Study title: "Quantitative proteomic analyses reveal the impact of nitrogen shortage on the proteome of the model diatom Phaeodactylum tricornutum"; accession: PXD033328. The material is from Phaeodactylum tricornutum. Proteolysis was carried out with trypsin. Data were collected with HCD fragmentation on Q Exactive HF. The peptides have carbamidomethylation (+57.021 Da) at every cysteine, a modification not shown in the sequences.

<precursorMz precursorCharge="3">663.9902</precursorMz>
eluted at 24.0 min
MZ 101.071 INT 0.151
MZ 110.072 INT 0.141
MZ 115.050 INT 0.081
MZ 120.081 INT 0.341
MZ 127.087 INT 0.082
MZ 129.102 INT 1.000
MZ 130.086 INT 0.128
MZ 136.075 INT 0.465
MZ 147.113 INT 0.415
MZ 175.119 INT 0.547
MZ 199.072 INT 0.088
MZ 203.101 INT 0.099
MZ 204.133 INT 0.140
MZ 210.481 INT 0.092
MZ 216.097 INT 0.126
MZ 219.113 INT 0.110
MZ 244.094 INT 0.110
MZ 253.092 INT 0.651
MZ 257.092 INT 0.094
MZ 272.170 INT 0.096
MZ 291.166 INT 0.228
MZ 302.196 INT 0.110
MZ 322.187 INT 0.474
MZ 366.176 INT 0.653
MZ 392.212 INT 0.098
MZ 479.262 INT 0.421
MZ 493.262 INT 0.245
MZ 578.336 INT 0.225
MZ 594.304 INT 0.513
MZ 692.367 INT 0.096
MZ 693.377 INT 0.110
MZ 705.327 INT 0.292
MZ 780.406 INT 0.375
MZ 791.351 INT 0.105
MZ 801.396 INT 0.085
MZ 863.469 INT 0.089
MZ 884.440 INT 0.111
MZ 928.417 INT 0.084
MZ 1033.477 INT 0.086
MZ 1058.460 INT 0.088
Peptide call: DHILVGGGQDAM(ox)SVTTTSGK
Estimated probability: 0.99
Cleavages seen: 13 of 19
From protein: Serine-threonine kinase receptor-associated protein (PTTT1_LOCUS19441, A0A8J9SUN8)
Residues: 245-264
Species: Phaeodactylum tricornutum
Residues the ladder does not order: D1-H2, G8-M12
Fragment ions: imm(Q) at 101.071, imm(H) at 110.072, int GG at 115.050, y1-H2O at 129.102, y1-NH3 at 130.086, y1 at 147.113, int TT at 203.101, y2 at 204.133, int QD-CO at 216.097, int QD at 244.094, b2 at 253.092, y3 at 291.166, b3 at 366.176, y4 at 392.212, b4 at 479.262, y5 at 493.262, b5 at 578.336, y6 at 594.304, b7 at 692.367, y7 at 693.377, y8 at 780.406, b16-NH3++ at 791.351